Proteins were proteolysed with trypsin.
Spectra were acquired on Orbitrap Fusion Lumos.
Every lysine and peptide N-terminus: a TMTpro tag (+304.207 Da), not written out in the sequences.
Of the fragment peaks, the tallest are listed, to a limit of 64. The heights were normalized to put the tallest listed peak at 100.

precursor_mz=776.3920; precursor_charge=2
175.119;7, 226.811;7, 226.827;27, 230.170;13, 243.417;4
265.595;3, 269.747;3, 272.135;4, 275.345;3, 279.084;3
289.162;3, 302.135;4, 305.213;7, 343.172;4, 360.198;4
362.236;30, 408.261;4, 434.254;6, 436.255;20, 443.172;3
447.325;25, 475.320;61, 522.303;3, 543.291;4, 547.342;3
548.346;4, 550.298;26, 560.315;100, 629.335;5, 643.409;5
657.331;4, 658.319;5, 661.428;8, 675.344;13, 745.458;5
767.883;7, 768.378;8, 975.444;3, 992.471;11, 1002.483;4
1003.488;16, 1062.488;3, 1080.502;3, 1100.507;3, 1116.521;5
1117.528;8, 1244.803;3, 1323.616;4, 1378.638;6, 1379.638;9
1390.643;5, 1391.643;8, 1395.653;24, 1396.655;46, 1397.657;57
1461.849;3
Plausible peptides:
1. MNPETN[Deamidated]SIANR 99%
Formula: C57[13C]7H107N17[15N]2O23S
Precursor mass error: +0.7 ppm
Explained intensity: 38%
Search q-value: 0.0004
Precursor neutral mass: 1550.769 Da
Residues whose order the peaks leave open: P3-T5, S7-I8
Explained peaks: 560.315 -> y5, 550.298 -> b2, 436.255 -> b1, 675.344 -> y6, 992.471 -> b6, 768.378 -> precursor-NH3²⁺ M+1, 305.213 -> cleaved tag, 767.883 -> precursor-NH3²⁺, 175.119 -> y1, 1116.521 -> y10, 629.335 -> b3-H2O, 658.319 -> y6-NH3, 1002.483 -> y9, 408.261 -> a1, 272.135 -> y2-NH3, 543.291 -> y5-NH3, 360.198 -> y3, 343.172 -> y3-NH3, 657.331 -> y6-H2O, 522.303 -> a2, 289.162 -> y2, 975.444 -> b6-NH3